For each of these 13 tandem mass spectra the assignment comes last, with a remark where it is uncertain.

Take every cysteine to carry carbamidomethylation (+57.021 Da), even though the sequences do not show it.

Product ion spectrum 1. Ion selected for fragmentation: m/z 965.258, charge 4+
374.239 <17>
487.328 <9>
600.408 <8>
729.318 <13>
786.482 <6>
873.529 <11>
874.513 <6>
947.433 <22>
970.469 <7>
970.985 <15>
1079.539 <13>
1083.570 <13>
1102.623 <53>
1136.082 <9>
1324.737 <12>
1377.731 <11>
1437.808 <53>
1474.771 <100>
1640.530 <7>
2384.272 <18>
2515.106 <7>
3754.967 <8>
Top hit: AFPSGMEQVPGKYRDLGQPVIIPGSMGTASWILLGGK - probable
Formula: C175H277N45O49S2; Monoisotopic mass: 3857.0008 Da; Species: Nitrososphaera viennensis
Peak labels:
- 1474.77: y15+
- 1102.62: y11+
- 947.43: b9+
- 2384.27: b22+
- 374.24: y4+
- 1079.54: b20++
- 1377.73: y14+
- 873.53: y8+
- 1136.08: b21++
- 487.33: y5+
- 600.41: y6+
- 786.48: y7+

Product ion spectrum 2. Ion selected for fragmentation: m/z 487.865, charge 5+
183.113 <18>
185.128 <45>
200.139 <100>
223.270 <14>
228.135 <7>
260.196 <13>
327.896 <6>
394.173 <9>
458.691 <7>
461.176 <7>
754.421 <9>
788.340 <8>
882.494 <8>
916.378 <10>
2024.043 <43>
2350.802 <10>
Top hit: ALNLPTRGEMDEILKDIHELK - probable
Formula: C106H179N29O34S; Monoisotopic mass: 2434.2890 Da; Species: Nitrososphaera viennensis
Peak labels:
- 185.13: b2+
- 2024.04: y17+
- 260.20: y2+
- 882.49: y7+

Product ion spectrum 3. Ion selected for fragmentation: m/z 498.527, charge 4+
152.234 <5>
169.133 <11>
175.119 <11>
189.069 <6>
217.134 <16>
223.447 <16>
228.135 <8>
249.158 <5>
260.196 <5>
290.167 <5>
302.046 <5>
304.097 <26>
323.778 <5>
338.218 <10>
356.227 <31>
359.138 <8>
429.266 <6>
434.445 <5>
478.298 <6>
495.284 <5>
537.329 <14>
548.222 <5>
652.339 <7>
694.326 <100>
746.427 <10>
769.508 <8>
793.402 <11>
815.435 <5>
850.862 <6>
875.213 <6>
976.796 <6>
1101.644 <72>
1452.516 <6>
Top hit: GGKLPYKIPFPVGMDMLK - probable
Formula: C94H151N21O22S2; Monoisotopic mass: 1990.0784 Da; Species: Nitrososphaera viennensis
Peak labels:
- 694.33: y6+
- 1101.64: b10+
- 356.23: b4+
- 304.10: int(GMD)
- 746.43: int(PYKIPF)
- 338.22: b4-H2O+
- 429.27: b8++
- 189.07: int(GM)
- 260.20: y2+

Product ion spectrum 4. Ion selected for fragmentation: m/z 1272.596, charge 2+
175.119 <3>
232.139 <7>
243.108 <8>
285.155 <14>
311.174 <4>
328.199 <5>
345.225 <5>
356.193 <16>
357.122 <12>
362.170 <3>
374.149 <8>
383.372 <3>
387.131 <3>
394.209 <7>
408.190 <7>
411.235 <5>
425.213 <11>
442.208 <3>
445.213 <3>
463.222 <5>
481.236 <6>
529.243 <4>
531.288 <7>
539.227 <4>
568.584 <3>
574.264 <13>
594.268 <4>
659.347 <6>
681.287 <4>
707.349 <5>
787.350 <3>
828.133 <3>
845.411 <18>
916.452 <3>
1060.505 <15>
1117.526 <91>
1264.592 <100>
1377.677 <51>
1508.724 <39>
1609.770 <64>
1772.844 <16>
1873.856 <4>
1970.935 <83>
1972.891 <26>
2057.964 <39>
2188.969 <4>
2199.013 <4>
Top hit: IGNAMSPTYTMLFGGSAGEQGELGR - confident
Formula: C108H170N30O37S2; Monoisotopic mass: 2543.1785 Da; Species: Nitrososphaera viennensis
Peak labels:
- 1264.59: y13+
- 1117.53: y12+
- 1970.94: y19+
- 1609.77: y16+
- 1377.68: y14+
- 2057.96: y20+
- 1508.72: y15+
- 845.41: y8+
- 356.19: b4+
- 1772.84: y17+
- 1060.51: y11+
- 285.16: b3+
- 574.26: b6+
- 374.15: int(GNAM)
- 243.11: int(GNA)
- 232.14: y2+
- 531.29: y5+
- 659.35: y6+
- 345.23: y3+
- 707.35: int(PTYTML)
- 463.22: int(PTYT)
- 328.20: y3-NH3+
- 1873.86: y18+
- 2188.97: y21+
- 916.45: y9+
- 175.12: y1+
- 362.17: int(PTY)

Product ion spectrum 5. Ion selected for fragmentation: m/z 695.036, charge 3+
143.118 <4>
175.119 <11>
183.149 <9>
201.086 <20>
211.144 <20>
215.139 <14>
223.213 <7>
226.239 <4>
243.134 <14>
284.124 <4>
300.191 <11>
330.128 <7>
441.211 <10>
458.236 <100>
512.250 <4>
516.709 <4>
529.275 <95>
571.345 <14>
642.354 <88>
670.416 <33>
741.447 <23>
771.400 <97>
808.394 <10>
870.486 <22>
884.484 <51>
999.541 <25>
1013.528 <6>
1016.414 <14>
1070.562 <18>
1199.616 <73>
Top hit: KEVTLVAEEAEIEIAPGER - confident
Formula: C90H151N23O33; Monoisotopic mass: 2082.0845 Da; Species: Nitrososphaera viennensis
Peak labels:
- 458.24: y4+
- 771.40: y7+
- 529.28: y5+
- 642.35: y6+
- 1199.62: b11+
- 884.48: y8+
- 670.42: b6+
- 999.54: b9+
- 741.45: b7+
- 870.49: b8+
- 201.09: int(AE)
- 1070.56: b10+
- 243.13: int(EI)
- 215.14: int(TL)
- 571.35: b5+
- 175.12: y1+
- 441.21: y4-NH3+
- 330.13: int(AEE)
- 1013.53: y9+
- 284.12: int(PGE)
- 512.25: y5-NH3+

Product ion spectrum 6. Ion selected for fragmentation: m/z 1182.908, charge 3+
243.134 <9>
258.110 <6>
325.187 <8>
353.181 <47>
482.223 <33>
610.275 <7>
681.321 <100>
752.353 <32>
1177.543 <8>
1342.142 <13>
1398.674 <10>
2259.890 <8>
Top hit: (-17.03)-QQLEQAAIETVKANGMDECYIRPIAFYGYGK - possible
Peak labels:
- 681.32: b6+
- 353.18: b3+
- 482.22: b4+
- 752.35: b7+
- 1398.67: b25-NH3++
- 243.13: int(LE)
- 325.19: a3+
- 610.28: b5+
- 258.11: int(EQ)

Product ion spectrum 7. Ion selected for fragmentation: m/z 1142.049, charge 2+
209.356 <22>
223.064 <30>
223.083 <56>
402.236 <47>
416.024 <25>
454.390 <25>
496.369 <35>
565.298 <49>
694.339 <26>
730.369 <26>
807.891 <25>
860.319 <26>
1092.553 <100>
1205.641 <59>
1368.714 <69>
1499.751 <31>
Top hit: VSDYTAFMYLGELVEYGPTK - probable
Formula: C106H155N21O33S; Monoisotopic mass: 2282.0817 Da; Species: Nitrososphaera viennensis
Peak labels:
- 1092.55: y10+
- 1368.71: y12+
- 1205.64: y11+
- 565.30: y5+
- 402.24: y4+
- 1499.75: y13+
- 694.34: y6+

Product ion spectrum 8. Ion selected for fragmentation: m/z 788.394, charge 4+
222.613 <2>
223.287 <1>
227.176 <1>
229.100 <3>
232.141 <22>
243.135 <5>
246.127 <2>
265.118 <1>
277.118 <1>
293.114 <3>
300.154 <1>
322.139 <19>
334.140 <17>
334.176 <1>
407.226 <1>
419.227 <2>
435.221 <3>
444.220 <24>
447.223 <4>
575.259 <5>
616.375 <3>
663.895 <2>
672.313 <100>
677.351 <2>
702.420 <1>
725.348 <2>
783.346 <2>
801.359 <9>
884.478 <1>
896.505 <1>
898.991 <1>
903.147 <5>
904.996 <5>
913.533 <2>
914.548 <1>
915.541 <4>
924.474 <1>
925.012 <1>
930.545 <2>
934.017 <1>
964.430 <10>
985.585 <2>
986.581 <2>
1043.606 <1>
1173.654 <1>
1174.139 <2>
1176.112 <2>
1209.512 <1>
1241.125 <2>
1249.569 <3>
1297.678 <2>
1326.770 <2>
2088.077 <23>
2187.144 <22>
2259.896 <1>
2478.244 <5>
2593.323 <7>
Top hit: TGYILEIYEKDHRLDIQVYEPMPDGR - probable
Formula: C141H216N36O44S; Monoisotopic mass: 3149.5492 Da; Species: Nitrososphaera viennensis
Peak labels:
- 672.31: y6+
- 444.22: y4+
- 2088.08: b17+
- 2187.14: b18+
- 232.14: y2+
- 322.14: b3+
- 801.36: y7+
- 243.14: int(LE)
- 575.26: y5+
- 293.11: int(YE)
- 229.10: int(PM)
- 435.22: b4+
- 222.61: y4++
- 783.35: y7-H2O+
- 677.35: b6+
- 265.12: int(YE-CO)
- 227.18: int(IL)
- 407.23: a4+
- 334.18: int(GYI)

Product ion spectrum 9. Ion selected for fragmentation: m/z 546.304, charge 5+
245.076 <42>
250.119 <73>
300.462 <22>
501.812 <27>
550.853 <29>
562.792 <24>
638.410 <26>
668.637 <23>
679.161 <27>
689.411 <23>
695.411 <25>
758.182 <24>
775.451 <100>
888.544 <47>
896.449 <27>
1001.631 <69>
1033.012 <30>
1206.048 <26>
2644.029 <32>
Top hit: AGDEANKPLLNQVNYVLLHLHLAGK - probable
Formula: C123H199N35O35; Monoisotopic mass: 2726.4868 Da; Species: Nitrososphaera viennensis
Peak labels:
- 775.45: y7+
- 1001.63: y9+
- 888.54: y8+
- 245.08: int(DE)
- 550.85: y10++
- 896.45: b9+
- 638.41: y6+
- 689.41: y12++

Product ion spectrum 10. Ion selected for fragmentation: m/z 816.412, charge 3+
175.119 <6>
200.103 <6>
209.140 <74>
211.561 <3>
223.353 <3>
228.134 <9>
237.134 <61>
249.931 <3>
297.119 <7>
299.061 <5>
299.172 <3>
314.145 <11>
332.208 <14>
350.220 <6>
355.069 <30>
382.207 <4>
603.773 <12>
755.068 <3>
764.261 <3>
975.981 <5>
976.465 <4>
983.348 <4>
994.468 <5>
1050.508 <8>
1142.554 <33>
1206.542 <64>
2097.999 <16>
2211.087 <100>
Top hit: HVIFGYNHFESSRELTNAAVR - possible
Peak labels:
- 2211.09: y19+
- 209.14: a2+
- 237.13: b2+
- 2098.00: y18+
- 332.21: b3-H2O+
- 350.22: b3+
- 175.12: y1+
- 975.98: y17++

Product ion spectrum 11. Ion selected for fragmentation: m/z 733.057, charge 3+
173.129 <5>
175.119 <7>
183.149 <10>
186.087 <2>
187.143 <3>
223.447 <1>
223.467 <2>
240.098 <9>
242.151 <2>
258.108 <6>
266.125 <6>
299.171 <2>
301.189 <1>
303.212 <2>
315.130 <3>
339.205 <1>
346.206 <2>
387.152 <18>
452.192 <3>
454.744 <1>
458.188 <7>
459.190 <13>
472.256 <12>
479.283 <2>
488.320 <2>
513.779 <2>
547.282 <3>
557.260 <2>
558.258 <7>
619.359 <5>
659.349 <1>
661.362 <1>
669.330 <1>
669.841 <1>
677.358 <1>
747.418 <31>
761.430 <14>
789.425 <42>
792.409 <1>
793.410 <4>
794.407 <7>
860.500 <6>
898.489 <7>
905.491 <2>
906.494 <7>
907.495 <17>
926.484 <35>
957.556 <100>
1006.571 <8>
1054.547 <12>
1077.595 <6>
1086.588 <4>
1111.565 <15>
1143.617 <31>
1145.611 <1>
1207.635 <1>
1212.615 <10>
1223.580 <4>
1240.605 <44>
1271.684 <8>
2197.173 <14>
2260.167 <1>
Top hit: TVRDFGIHQGEPIGAMVTLR - confident
Formula: C96H157N29O28S; Monoisotopic mass: 2196.1474 Da; Species: Nitrososphaera viennensis
Peak labels:
- 957.56: y9+
- 1240.61: b11+
- 789.43: b7+
- 926.48: b8+
- 747.42: y7+
- 1143.62: y11+
- 1111.57: b10+
- 761.43: a7+
- 1054.55: b9+
- 472.26: b4+
- 1212.62: a11+
- 1271.68: y12+
- 898.49: a8+
- 175.12: y1+
- 860.50: y8+
- 266.13: int(HQ)
- 619.36: y5+
- 173.13: a2+
- 1223.58: b11-NH3+
- 1086.59: y10+
- 452.19: int(HQGE)
- 315.13: int(QGE)
- 547.28: b10-H2O++
- 479.28: y9++
- 242.15: int(IGA)
- 488.32: y4+
- 186.09: int(QG)
- 669.33: b12++
- 339.21: int(PIGA)
- 454.74: b8-H2O++

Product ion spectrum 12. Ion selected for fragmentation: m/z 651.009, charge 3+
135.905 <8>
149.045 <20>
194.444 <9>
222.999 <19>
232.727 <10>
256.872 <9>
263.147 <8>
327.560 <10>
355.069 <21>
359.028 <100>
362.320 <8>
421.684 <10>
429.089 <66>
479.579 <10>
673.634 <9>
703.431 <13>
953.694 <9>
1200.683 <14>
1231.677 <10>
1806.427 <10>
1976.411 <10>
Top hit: (+42.01)-MFANTLVDNTVWTLRK - possible
Peak labels:
- 703.43: y5+
- 1231.68: y10+

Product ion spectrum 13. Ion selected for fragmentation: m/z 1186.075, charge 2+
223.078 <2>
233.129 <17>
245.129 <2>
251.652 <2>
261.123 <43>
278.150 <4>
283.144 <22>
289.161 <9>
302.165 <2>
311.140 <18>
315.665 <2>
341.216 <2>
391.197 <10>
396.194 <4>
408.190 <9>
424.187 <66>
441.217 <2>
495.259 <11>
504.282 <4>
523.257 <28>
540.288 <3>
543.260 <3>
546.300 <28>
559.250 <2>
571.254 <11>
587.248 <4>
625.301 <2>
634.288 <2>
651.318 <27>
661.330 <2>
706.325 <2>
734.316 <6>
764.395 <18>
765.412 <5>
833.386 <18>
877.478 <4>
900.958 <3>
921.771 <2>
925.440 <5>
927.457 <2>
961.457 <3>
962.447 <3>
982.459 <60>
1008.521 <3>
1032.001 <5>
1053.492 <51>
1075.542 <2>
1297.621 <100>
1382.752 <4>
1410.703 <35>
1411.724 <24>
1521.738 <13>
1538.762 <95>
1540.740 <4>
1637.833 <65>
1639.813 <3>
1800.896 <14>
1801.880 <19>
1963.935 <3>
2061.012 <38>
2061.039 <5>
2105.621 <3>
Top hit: YFPYYVQIIMAGYTDKEGGR - confident
Formula: C111H159N25O31S; Monoisotopic mass: 2370.1355 Da; Species: Nitrososphaera viennensis
Peak labels:
- 1297.62: y12+
- 1538.76: y14+
- 424.19: int(PYY)
- 1637.83: y15+
- 982.46: y9+
- 1053.49: y10+
- 261.12: int(PY)
- 2061.01: y18+
- 1410.70: y13+
- 546.30: y5+
- 523.26: int(PYYV)
- 651.32: int(PYYVQ)
- 283.14: a2+
- 311.14: b2+
- 764.40: int(PYYVQI)
- 833.39: b6+
- 233.13: int(PY-CO)
- 1800.90: y16+
- 1521.74: y14-NH3+
- 571.25: b4+
- 391.20: int(YVQ)
- 289.16: y3+
- 408.19: b3+
- 734.32: b5+
- 925.44: y8+
- 504.28: int(YVQI)
- 543.26: a4+
- 900.96: y16++
- 961.46: b7+
- 1963.94: y17+
- 245.13: int(FP)
- 661.33: y6+
- 706.33: a5+
- 341.22: int(VQI)

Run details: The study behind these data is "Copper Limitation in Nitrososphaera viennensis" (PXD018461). Sample: Nitrososphaera viennensis EN76. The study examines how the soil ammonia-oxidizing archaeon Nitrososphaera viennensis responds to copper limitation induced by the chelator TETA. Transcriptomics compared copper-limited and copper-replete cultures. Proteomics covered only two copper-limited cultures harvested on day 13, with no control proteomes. Digestion protease: trypsin. Run on Q Exactive Plus. Multiply charged fragments may be listed at their singly charged m/z, since the data were charge-deconvoluted.